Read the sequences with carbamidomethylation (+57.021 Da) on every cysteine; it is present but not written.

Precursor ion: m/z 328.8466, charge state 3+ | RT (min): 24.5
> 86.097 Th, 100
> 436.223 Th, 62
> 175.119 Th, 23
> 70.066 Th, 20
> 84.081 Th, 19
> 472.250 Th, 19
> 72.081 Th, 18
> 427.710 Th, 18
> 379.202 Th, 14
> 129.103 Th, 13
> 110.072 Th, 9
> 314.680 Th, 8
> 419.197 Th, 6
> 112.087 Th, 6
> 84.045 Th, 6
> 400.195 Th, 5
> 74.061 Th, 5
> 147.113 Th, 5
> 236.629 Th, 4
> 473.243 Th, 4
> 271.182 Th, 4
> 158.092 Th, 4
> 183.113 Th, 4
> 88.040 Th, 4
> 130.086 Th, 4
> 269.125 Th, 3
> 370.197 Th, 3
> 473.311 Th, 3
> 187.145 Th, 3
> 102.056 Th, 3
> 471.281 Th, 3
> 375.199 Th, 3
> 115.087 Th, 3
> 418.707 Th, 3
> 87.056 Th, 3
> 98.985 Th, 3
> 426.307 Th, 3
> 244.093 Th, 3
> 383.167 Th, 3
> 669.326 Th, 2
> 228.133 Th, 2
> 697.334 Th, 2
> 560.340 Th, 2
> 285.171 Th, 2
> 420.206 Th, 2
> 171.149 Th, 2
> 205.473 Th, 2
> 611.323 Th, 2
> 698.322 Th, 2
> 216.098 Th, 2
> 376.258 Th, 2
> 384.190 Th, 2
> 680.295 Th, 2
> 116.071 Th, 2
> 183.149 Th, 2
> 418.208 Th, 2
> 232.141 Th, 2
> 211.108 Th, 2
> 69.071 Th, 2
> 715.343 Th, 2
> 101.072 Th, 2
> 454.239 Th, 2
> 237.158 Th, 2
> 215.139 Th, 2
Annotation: y1+ +R = 175.119; y3+ +AE = 375.199; y4+ +P = 472.250; y4++ = 236.629; y5++ +R = 314.680; y6++ +E = 379.202; y7++ +N = 436.223; b2+ +LN = 228.133; y1-NH3+ = 158.092; y4-H2O+ = 454.239; y5-NH3+ = 611.323; y6-H2O++ = 370.197; y7-NH3++ = 427.710; b2-NH3+ = 211.108; internal-NE-CO = 216.098; internal-NE = 244.093; internal-NER = 400.195; imm P = 70.066; imm E-H2O = 84.045; imm L/I = 86.097; imm N = 87.056; imm E = 102.056; imm R-NH3 = 112.087
Top candidate: LNERPAER, probability 99%
Modified residues: none
Precursor error: +3.2 ppm
Protein's organism: Homo sapiens

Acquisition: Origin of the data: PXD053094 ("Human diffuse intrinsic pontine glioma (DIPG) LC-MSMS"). Sampled organism(s): Homo sapiens. Recorded for this sample: material: anti-Flag immunoprecipitate from whole-cell lysate; extract: Flag affinity pull-down, SDS-PAGE gel bands. The digest was prepared with trypsin. Acquisition details: instrument Q Exactive HF, fragmentation HCD.